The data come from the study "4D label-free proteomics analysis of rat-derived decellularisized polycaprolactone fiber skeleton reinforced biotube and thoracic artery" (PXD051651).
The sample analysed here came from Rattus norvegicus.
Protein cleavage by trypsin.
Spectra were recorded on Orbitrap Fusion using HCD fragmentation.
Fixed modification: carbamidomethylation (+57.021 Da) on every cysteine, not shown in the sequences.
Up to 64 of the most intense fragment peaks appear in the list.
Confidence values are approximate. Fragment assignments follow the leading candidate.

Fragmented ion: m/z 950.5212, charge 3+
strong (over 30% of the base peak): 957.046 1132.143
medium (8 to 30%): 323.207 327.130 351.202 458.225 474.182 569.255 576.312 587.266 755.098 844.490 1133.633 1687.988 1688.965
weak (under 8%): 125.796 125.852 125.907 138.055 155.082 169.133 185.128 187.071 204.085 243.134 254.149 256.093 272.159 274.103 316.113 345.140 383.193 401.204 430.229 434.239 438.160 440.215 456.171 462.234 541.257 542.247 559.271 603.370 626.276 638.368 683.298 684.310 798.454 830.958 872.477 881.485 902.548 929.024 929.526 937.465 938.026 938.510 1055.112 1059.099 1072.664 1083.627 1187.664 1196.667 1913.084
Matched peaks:
y5+: 603.37
y8+ +TVV: 902.55
y10+ +AV: 1072.66
y17+: 1687.99
y17++: 844.49
y20+ +PGA: 1913.08
y20++: 957.05
y22++ +PV: 1055.11
y23++ +G: 1083.63
y24++ +P: 1132.14
y25++ +E: 1196.67
b2+ +GE: 187.07
b3+ +S: 274.10
b4+ +A: 345.14
b5+ +L: 458.23
b6+ +E: 587.27
b7+ +P: 684.31
b10+ +GPV: 937.47
y25-H2O++: 1187.66
b3-H2O+: 256.09
b4-H2O+: 327.13
b5-H2O+: 440.22
b6-H2O+: 569.26
a5+: 430.23
a6+: 559.27
int. PG: 155.08
int. AL: 185.13
int. LE: 243.13
int. GPV: 254.15
int. SAL: 272.16
int. PGPV: 351.20
int. ESAL: 401.20
Candidate sequences: {"GESALEPGPVPGAPAGGPVHAVTVVTLLEK": "90%"}
Modified residues: none | Intensity explained: 66% | Cleavages seen: 12 of 29 | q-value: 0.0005